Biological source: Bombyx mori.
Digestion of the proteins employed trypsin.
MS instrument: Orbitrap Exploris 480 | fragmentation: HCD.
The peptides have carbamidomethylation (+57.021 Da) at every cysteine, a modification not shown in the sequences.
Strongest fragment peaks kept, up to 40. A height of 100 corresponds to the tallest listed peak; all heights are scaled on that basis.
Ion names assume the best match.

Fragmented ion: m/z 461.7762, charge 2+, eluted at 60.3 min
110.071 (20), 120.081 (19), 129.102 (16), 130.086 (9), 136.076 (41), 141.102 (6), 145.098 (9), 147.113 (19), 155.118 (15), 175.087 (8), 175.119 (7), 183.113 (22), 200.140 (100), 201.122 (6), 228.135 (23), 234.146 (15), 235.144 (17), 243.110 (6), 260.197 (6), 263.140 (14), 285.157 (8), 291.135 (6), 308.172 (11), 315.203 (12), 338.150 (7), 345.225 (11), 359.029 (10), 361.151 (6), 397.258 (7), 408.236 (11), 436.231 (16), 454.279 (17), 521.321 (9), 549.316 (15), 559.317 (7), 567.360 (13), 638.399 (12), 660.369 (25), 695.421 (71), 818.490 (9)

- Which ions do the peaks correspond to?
  y1+ at 147.11 | y2+ at 260.20 | y3+ at 397.26 | y4+ at 454.28 | y5+ at 567.36 | y6+ at 638.40 | y7+ at 695.42 | b2+ at 228.14 | b3+ at 285.16 | y1-H2O+ at 129.10 | y1-NH3+ at 130.09 | a2+ at 200.14 | int(IGH) at 308.17 | immonium H at 110.07

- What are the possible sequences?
  NLGAIGHLK
Confidence: 99%

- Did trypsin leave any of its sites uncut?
  Zero.

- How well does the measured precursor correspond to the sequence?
  That is an error of -1.9 ppm, since the calculated m/z is 461.7771.

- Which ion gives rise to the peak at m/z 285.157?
  The peak at m/z 285.157 belongs to b3+, i.e. the first 3 residues (NLG), charge 1+.

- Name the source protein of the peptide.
  Apolipophorins (A0A8R2AHC4), residues 1361 to 1369 (shared; other genes: 2).